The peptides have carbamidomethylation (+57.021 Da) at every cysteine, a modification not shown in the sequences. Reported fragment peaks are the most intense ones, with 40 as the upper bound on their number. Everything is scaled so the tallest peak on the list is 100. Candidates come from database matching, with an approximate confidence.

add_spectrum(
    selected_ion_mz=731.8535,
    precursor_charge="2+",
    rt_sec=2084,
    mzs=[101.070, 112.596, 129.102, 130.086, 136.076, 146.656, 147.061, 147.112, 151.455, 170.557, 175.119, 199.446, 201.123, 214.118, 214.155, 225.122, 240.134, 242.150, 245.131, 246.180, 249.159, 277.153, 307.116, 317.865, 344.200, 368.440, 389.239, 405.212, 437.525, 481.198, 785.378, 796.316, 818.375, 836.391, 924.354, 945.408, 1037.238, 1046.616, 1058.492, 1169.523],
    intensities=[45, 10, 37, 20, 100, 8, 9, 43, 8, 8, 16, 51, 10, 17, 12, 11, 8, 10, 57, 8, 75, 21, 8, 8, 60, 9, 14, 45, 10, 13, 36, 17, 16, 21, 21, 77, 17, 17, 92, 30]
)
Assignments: [(101.070, "immonium Q"), (129.102, "y1-H2O"), (130.086, "y1-NH3"), (136.076, "immonium Y"), (147.112, "y1"), (214.155, "int. LQ-CO"), (242.150, "int. LQ"), (246.180, "y2"), (249.159, "a2"), (277.153, "b2"), (405.212, "b3"), (785.378, "y7"), (836.391, "b7"), (945.408, "y8"), (1058.492, "y9"), (1169.523, "y10-NH3")]
First choice: YLQLCGTHDEVK - 0.99
PTMs: only the fixed ones; Calculated monoisotopic mass: 1461.6922 Da; Precursor mass error: +0.2 ppm; Share of listed intensity explained: 61%; Backbone bonds with an ion: 7 of 11; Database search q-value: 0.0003; Neutral mass: 1461.692 Da

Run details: Sample origin: Schistosoma mansoni. Sample conditions: material: esophageal fragment of adult worm; time: adult, 45 days after mouse infection. Protease used: trypsin. Spectra from Q Exactive HF.